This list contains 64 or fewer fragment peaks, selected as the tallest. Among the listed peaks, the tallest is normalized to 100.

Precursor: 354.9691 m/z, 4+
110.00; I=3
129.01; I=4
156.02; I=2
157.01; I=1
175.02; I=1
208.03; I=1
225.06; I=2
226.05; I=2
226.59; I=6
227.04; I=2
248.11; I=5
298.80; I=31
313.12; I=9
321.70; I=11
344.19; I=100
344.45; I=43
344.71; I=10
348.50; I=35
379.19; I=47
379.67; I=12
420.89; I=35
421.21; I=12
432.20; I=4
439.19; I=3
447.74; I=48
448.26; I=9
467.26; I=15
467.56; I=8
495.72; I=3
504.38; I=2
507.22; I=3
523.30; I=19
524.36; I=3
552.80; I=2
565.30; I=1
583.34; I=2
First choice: (carb)-LRPLHDRVVIR
Certainty: probable, 85%
Other possibilities: another sequence or form, unlikely, 15%
Modifications: carbamylation on the N-terminus
Matched intensity: 63%
Cleavages seen: 6 of 10
From protein: Co-chaperonin GroES (groES, A0A1E7YR33)
Protein's organism: Acidithiobacillus caldus
Precursor neutral mass: 1415.847 Da
Residues whose order the peaks leave open: D6-V8, V9-R11
Ions assigned: 344.19 (b8^3+); 447.74 (y7^2+); 379.19 (y6^2+); 420.89 (y10^3+); 298.80 (y7^3+); 523.30 (b4); 321.70 (y5^2+ or b5-18^2+); 313.12 (b2); 129.01 (a1); 524.36 (b4 13C); 110.00 (immonium H); 504.38 (y8^2+)

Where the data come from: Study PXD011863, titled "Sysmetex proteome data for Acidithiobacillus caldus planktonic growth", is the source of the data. The sample comes from Acidithiobacillus caldus. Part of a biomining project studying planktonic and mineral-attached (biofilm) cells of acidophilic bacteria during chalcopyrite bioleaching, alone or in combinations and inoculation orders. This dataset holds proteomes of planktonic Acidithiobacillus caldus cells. Recorded for this sample: material: planktonic cells. Digest: trypsin. MS used: LTQ Orbitrap Elite. Fragment masses are of low resolution, good to about 0.5 m/z.